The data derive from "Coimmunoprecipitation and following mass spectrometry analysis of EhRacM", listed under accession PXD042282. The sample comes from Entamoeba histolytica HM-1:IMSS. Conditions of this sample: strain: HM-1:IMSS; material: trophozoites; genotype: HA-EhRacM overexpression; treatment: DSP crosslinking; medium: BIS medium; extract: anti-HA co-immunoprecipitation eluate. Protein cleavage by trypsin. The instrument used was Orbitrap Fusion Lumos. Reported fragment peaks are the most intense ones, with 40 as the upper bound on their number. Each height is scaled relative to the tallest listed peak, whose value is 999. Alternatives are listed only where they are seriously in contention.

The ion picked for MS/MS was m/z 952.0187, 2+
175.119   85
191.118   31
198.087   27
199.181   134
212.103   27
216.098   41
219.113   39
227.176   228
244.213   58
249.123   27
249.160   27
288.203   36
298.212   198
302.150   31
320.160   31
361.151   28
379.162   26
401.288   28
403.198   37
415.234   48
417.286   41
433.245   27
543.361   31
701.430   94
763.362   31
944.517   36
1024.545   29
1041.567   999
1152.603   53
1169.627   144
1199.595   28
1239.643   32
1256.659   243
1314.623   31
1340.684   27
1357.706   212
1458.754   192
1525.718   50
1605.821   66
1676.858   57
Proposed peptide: ILAFTTSQPNEGTAALIR
Conf.: 0.99
PTMs: none; Monoisotopic mass: 1902.0211 Da; Intensity explained: 89%; Bond coverage: 13 of 17; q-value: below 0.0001; Observed mass: 1902.023 Da
Matched peaks: 1041.567 y10, 1256.659 y12, 227.176 b2, 1357.706 y13, 298.212 b3, 1458.754 y14, 1169.627 y11, 199.181 a2, 701.430 y7, 175.119 y1, 1605.821 y15, 1676.858 y16, 1152.603 y11-17, 216.098 internal-SQ, 219.113 internal-AF, 288.203 y2, 944.517 y9, 1239.643 y12-17, 302.150 internal-AFT-18, 191.118 internal-AF-28, 543.361 y5, 320.160 internal-AFT, 1024.545 y10-17, 401.288 y3, 433.245 internal-LAFT, 212.103 internal-PN, 1340.684 y13-17, 249.123 internal-FT, 198.087 internal-SQ-18